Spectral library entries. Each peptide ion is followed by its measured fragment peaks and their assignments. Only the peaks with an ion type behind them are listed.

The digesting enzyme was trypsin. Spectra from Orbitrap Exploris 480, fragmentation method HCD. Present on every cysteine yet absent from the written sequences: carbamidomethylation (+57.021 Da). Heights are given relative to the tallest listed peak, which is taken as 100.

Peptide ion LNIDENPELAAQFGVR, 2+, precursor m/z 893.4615
175.119 = 7 y1,
200.139 = 8 a2,
211.108 = 5 b2-NH3,
227.103 = 3 internal-PE,
228.134 = 61 b2,
229.116 = 2 internal-ID,
244.093 = 2 internal-EN,
245.076 = 5 internal-DE,
331.208 = 7 y3,
340.187 = 2 internal-PEL,
341.220 = 6 b3,
343.162 = 5 internal-NID,
358.162 = 5 internal-IDE,
359.120 = 7 internal-DEN,
411.224 = 2 internal-PELA,
439.218 = 3 b4-NH3,
456.246 = 8 b4,
472.204 = 15 internal-NIDE,
478.277 = 9 y4,
544.301 = 2 y10++,
557.295 = 2 a5,
567.282 = 2 b5-H2O,
568.260 = 2 b5-NH3,
585.291 = 7 b5,
606.338 = 9 y5,
610.317 = 2 internal-PELAAQ,
677.373 = 21 y6,
682.305 = 7 b6-NH3,
699.332 = 9 b6,
748.411 = 27 y7,
861.494 = 13 y8,
908.398 = 2 b8-NH3,
925.427 = 2 b8,
990.537 = 8 y9,
1069.580 = 2 y10-H2O,
1087.591 = 100 y10,
1201.633 = 25 y11,
1313.656 = 2 y12-NH3,
1330.676 = 11 y12,
1445.703 = 18 y13,
1558.777 = 4 y14
Est. probability: 0.99

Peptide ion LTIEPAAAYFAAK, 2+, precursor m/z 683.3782
120.081 = 15 Imm-F,
129.102 = 7 y1-H2O,
147.113 = 8 y1,
187.144 = 21 a2,
197.128 = 12 b2-H2O,
201.123 = 10 y2-NH3,
215.139 = 43 b2,
310.212 = 33 b3-H2O,
344.184 = 9 internal-TIE,
429.269 = 6 a4,
436.257 = 6 y4,
455.244 = 24 y9++,
457.265 = 8 b4,
599.319 = 8 y5,
670.358 = 7 y6,
741.396 = 10 y7,
812.427 = 10 y8,
909.482 = 100 y9,
1038.525 = 24 y10,
1151.610 = 12 y11,
1234.638 = 7 y12-H2O
Est. probability: 0.99